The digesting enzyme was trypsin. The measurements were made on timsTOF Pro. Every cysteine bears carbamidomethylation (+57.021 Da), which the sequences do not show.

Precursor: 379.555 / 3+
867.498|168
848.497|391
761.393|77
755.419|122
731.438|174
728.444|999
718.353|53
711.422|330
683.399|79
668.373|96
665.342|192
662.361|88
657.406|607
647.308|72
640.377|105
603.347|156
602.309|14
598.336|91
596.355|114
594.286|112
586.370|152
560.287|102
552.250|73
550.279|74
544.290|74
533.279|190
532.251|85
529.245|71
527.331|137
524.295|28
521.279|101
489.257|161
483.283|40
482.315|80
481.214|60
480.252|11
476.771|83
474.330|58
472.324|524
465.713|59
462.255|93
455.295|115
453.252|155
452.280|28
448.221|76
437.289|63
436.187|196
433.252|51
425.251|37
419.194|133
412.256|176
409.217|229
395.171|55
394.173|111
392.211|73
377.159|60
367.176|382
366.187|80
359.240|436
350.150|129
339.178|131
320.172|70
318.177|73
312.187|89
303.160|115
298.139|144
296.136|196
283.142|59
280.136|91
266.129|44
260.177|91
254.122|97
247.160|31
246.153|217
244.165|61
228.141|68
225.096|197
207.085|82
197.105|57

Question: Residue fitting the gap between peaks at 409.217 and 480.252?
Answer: The gap amounts to 71.035; the matching residue is alanine (A) at residue mass 71.037.

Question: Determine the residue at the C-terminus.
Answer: Arginine [R].

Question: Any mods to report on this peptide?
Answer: No modification to report.

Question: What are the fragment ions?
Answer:
246.153: y2
359.240: y3
472.324: y4
586.370: y5
657.406: y6
728.444: y7
433.252: y8++
476.771: y9++
409.217: b4
480.252: b5
665.342: b7
455.295: y4-NH3
640.377: y6-NH3
711.422: y7-NH3
462.255: b5-H2O
533.279: b6-H2O
761.393: b8-NH3
244.165: a3
197.105: int(SH-CO)
225.096: int(SH)
296.136: int(SHA)
412.256: int(ANIL)

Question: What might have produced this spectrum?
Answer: AISHAANILAR
How sure: 99%
Also possible: none

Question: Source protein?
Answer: Uncharacterized protein (BKM63_06150, A0A1J7C9U4), residues 185 to 195; it is shared, with other genes numbering 1.